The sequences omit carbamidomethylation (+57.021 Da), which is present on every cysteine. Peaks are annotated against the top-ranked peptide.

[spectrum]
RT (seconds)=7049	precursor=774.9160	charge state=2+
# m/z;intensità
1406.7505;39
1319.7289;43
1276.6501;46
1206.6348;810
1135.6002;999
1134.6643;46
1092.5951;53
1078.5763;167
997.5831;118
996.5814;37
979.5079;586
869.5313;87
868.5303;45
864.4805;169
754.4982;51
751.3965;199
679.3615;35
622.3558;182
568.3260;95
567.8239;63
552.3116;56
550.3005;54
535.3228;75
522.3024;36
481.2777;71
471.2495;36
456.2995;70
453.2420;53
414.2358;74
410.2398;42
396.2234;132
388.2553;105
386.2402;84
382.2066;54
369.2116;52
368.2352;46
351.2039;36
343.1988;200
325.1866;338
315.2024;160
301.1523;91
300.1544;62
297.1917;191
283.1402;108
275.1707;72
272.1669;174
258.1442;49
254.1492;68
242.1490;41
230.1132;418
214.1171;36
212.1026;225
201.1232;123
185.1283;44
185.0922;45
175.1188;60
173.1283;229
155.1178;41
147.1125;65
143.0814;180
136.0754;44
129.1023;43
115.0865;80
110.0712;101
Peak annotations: [(147.1125, "y1 +K"), (275.1707, "y2 +Q"), (388.2553, "y3 +L"), (535.3228, "y4 +F"), (622.3558, "y5 +S"), (751.3965, "y6 +E"), (864.4805, "y7 +I"), (979.5079, "y8 +D"), (1078.5763, "y9 +V"), (1135.6002, "y10 +G"), (1206.6348, "y11 +A"), (1319.7289, "y12 +I"), (1406.7505, "y13 +S"), (143.0814, "b2 +AA"), (230.1132, "b3 +S"), (343.1988, "b4 +I"), (414.2358, "b5 +A"), (129.1023, "y1-18"), (258.1442, "y2-17"), (212.1026, "b3-18"), (325.1866, "b4-18"), (396.2234, "b5-18"), (453.2420, "b6-18"), (552.3116, "b7-18"), (115.0865, "a2"), (315.2024, "a4"), (386.2402, "a5"), (173.1283, "int(SI-28)"), (185.1283, "int(IA)"), (201.1232, "int(SI)"), (242.1490, "int(LQ)")]
Plausible peptides: {"AASIAGVDIESFLQK": "firm, 99%"}
Modifications: none; Molecular formula: C69H113N17O23; Theoretical neutral mass: 1547.8195 Da; Precursor error: -1.3 ppm; Matched intensity: 73%; Cleavages seen: 13 of 14; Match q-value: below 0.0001; Protein's organism: Rhizobium johnstonii

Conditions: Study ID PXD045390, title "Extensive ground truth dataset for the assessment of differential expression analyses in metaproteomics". A ground-truth metaproteomics dataset built to benchmark statistical methods for differential protein abundance. Six microbes were grown in biological quadruplicate under one or two conditions (temperature, light, medium, or closely related strains) and their peptides were mixed at defined ratios into three background matrices (mouse feces, sterile corn root, gnotobiotic mouse feces), giving 13 mixes of different complexity in quadruplicate; pure cultures were also measured. Enzyme: trypsin. Acquisition details: instrument Orbitrap Exploris 480, fragmentation HCD.